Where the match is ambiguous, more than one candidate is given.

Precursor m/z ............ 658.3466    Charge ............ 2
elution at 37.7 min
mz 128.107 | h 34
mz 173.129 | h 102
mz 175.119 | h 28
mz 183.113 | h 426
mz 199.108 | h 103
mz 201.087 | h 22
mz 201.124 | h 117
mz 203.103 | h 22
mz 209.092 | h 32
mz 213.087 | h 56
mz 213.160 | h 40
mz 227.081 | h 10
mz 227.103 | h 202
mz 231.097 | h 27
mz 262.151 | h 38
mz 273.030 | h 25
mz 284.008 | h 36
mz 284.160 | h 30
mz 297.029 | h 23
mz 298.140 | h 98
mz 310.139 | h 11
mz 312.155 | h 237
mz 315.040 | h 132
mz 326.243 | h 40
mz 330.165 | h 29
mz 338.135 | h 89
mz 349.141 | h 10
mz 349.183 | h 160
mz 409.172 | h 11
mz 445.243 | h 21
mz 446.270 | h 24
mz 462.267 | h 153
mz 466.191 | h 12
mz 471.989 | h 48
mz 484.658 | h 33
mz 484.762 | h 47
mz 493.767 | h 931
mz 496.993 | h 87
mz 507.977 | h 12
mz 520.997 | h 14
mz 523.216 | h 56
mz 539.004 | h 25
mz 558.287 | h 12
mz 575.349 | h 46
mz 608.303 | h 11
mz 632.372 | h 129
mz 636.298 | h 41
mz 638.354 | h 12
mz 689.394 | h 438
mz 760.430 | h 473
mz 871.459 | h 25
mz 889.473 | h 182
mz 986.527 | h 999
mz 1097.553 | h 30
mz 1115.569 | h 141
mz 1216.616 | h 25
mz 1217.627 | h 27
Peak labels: {"986.53": "y10", "493.77": "y10++", "760.43": "y8", "689.39": "y7", "183.11": "b2-H2O", "312.16": "b3-H2O", "227.10": "internal EP", "889.47": "y9", "349.18": "y3", "462.27": "y4", "1115.57": "y11", "632.37": "y6", "201.12": "b2", "199.11": "internal EP-CO", "173.13": "a2", "298.14": "internal PEA", "213.09": "internal TE-H2O", "484.76": "y10-H2O++", "575.35": "y5", "262.15": "y2", "209.09": "internal EP-H2O", "1097.55": "y11-H2O", "330.17": "b3", "175.12": "y1", "231.10": "internal TE", "1217.63": "y12 isotope", "1216.62": "y12", "871.46": "y9-H2O", "203.10": "internal TE-CO", "201.09": "internal EA", "445.24": "y9++", "558.29": "y11++"}
Possible identities:
  VTEPEAGGLLSSR (99%)
PTMs: none
Elemental formula: C55H94N16O21
Calculated monoisotopic mass: 1314.6779 Da
Taxon: Homo sapiens
Precursor neutral mass: 1314.679 Da
Order not fixed by the main ion series: none

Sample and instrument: In terms of species, the sample is from Homo sapiens. MS/MS fragmentation: HCD.